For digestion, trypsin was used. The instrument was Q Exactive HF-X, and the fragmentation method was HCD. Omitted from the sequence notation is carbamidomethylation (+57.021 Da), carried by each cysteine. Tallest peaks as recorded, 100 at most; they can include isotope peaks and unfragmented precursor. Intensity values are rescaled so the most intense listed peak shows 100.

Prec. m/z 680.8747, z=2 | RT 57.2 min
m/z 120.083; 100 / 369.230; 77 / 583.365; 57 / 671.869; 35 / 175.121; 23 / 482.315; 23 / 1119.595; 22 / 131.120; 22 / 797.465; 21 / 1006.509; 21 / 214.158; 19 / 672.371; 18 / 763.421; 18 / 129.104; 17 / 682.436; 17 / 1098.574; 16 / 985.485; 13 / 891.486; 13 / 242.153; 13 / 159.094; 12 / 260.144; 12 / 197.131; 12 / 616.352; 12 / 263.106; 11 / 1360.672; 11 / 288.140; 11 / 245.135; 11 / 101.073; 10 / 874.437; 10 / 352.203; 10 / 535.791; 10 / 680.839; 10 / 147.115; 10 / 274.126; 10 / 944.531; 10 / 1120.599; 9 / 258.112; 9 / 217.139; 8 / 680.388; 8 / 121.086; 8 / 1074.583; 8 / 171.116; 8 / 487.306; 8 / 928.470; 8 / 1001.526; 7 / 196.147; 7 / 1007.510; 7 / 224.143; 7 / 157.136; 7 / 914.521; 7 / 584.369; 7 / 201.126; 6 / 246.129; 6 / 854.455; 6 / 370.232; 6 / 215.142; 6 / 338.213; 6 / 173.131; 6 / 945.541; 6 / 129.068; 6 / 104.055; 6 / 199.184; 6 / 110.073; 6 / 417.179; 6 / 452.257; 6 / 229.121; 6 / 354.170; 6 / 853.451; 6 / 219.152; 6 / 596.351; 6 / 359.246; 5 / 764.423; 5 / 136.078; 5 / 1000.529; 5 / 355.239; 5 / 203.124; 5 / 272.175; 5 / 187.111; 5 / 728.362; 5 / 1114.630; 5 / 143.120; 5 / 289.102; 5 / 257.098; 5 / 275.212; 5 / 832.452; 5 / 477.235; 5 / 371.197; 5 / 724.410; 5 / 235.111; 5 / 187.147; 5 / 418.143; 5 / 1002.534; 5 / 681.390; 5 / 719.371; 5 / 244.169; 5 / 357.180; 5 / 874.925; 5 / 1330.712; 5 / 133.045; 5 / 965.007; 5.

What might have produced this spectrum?
QLLDQFEQALR, probability 99%

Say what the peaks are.
101.073 = a1, 120.083 = imm(F), 121.086 = imm(F) iso1, 175.121 = y1, 214.158 = a2, 224.143 = b2-H2O, 242.153 = b2, 338.213 = b3-NH3, 355.239 = b3, 357.180 = internal LDQ, 359.246 = y3, 452.257 = b4-H2O, 487.306 = y4, 616.352 = y5, 671.869 = parent-H2O^2+, 672.371 = parent-H2O^2+ iso1, 763.421 = y6, 764.423 = y6 iso1, 874.437 = b7, 891.486 = y7, 985.485 = b8-NH3, 1006.509 = y8, 1007.510 = y8 iso1, 1119.595 = y9, 1120.599 = y9 iso1
Apparently also in the isolation window: LGFGVTHSEGLFDVTIPPR, charge 3, m/z 681.37; its peaks: 171.116 = b2, 272.175 = y2, 369.230 = y3, 482.315 = y4, 583.365 = y5, 682.436 = y6, 797.465 = y7, 928.470 = b9, 944.531 = y8, 1098.574 = b11, 1330.712 = y12, 1360.672 = b13